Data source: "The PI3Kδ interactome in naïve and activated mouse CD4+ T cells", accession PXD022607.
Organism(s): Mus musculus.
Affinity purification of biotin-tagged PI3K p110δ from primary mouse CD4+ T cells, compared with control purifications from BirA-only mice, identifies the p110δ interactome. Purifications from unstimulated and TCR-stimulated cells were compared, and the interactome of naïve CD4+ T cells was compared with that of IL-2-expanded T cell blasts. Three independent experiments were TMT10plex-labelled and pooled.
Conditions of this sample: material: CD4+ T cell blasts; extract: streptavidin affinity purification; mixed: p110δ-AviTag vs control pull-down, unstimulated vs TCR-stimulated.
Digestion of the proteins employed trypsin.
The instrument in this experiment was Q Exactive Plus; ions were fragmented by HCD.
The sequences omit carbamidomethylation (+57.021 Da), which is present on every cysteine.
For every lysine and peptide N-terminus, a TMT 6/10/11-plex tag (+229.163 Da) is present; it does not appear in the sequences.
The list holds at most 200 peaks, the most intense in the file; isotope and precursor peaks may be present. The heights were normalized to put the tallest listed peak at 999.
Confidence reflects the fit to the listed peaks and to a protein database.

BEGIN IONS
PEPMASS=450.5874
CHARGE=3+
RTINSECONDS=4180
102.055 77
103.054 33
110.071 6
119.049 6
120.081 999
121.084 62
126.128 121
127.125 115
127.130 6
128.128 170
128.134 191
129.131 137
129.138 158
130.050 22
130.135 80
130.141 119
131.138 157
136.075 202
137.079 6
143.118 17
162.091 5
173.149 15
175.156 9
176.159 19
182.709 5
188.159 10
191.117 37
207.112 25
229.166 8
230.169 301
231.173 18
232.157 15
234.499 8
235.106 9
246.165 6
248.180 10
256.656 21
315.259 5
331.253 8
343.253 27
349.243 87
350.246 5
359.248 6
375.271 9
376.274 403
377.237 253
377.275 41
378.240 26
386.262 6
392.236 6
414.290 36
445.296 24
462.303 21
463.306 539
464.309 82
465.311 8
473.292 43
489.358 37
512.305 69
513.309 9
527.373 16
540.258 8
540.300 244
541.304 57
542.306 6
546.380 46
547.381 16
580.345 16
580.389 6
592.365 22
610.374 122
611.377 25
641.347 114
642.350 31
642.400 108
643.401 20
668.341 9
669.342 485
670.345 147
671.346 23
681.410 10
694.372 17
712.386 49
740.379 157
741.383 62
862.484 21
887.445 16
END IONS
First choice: FYEAFSK (near certain)
Elemental formula: C60[13C]8H98N10[15N]2O16 | Calculated mass: 1348.7433 Da | Mass error: -2.2 ppm | Explained intensity: 89% | Backbone bonds with an ion: 6 of 6 | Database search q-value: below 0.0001
Annotation:
m/z 102.055: Imm-E
m/z 120.081: Imm-F
m/z 121.084: Imm-F 13C
m/z 126.128: reporter
m/z 127.125: reporter
m/z 127.130: reporter
m/z 128.128: reporter
m/z 128.134: reporter
m/z 129.131: reporter
m/z 129.138: reporter
m/z 130.135: reporter
m/z 130.141: reporter
m/z 131.138: reporter
m/z 136.075: Imm-Y
m/z 137.079: Imm-Y 13C
m/z 207.112: internal-FS-CO
m/z 230.169: tag ion
m/z 231.173: tag ion 13C
m/z 232.157: y2(2+)
m/z 235.106: internal-FS
m/z 349.243: a1
m/z 350.246: a1 13C
m/z 359.248: y1-NH3
m/z 376.274: y1
m/z 377.237: b1
m/z 377.275: y1 13C
m/z 378.240: b1 13C
m/z 445.296: y2-H2O
m/z 463.306: y2
m/z 464.309: y2 13C
m/z 465.311: y2 13C2
m/z 512.305: a2
m/z 513.309: a2 13C
m/z 540.300: b2
m/z 541.304: b2 13C
m/z 542.306: b2 13C2
m/z 592.365: y3-H2O
m/z 610.374: y3
m/z 611.377: y3 13C
m/z 641.347: a3
m/z 642.350: a3 13C
m/z 669.342: b3
m/z 670.345: b3 13C
m/z 671.346: b3 13C2
m/z 681.410: y4
m/z 712.386: a4
m/z 740.379: b4
m/z 741.383: b4 13C
m/z 887.445: b5